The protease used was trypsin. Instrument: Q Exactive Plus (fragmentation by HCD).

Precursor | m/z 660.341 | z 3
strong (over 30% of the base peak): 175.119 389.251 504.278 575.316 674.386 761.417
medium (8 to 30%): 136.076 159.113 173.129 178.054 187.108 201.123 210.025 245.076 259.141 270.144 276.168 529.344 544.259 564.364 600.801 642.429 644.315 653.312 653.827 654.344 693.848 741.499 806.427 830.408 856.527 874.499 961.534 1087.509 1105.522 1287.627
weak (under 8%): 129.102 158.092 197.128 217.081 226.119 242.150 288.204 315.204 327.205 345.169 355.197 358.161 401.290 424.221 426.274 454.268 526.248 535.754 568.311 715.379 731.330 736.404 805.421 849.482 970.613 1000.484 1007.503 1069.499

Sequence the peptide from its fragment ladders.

Since the precursor at m/z 660.341 has charge 3+, its neutral mass is 1978.001 Da.

y ladder (C-terminus first), start = water + proton (19.018):
y1 175.119: +156.101 = R
y2 276.168: +101.049 = T
y3 389.251: +113.083 = L/I
y4 504.278: +115.027 = D
y5 575.316: +71.038 = A
y6 674.386: +99.070 = V
y7 761.417: +87.031 = S
y8 874.499: +113.082 = L/I
y9 961.534: +87.035 = S
The last y ion falls 1017.47 short of MH+, which corresponds to a gap, not read here

b series, read from the N-terminus, starting from a proton (1.007):
b2 197.128: +196.121 = a gap (could be P + V, in either order)
b? 454.268: +257.140 = a gap (could be E + K, or R + T, in either order)
b? 568.311: +114.043 = N
b? 715.379: +147.068 = F
b? 830.408: +115.029 = D
b? 1105.522: +275.114 = a gap (could be F + Q, or K + M(+15.99), in either order)

Between the cleavages of b 830.408 and y 961.534, by the precursor mass: 188.07 = a gap (could be G + M, or S + T, in either order)

So far the sequence reads <196.121><257.140>NFD<188.07>SLSVADLTR, with masses in place of the unread parts. Read L as L or I.

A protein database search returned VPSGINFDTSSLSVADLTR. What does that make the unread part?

196.121 Da is VP, whose residues add up to 196.121.
257.140 Da is SGI, whose residues add up to 257.138.
188.07 Da is TS, whose residues add up to 188.080.
Calculated mass 1978.001 Da; observed 1978.001 Da.

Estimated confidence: secure
Assigned peaks: 175.119 -> y1, 276.168 -> y2, 389.251 -> y3, 504.278 -> y4, 575.316 -> y5, 674.386 -> y6, 761.417 -> y7, 874.499 -> y8, 961.534 -> y9, 197.128 -> b2, 454.268 -> b5, 568.311 -> b6, 715.379 -> b7, 830.408 -> b8, 1105.522 -> b11, 158.092 -> y1-NH3, 259.141 -> y2-NH3, 1000.484 -> b10-H2O, 1087.509 -> b11-H2O, 1287.627 -> b13-H2O, 426.274 -> a5, 654.344 -> p-H2O+++, 159.113 -> internal SV-CO, 173.129 -> internal SL-CO, 187.108 -> internal SV, 201.123 -> internal SL, 217.081 -> internal DT, 355.197 -> internal PSGI
Probable second peptide in the scan: HPQIETVSNLDVLQILR [z=3] - 288.204 -> y2, 401.290 -> y3, 529.344 -> y4, 642.429 -> y5, 741.499 -> y6, 805.421 -> b7, 856.527 -> y7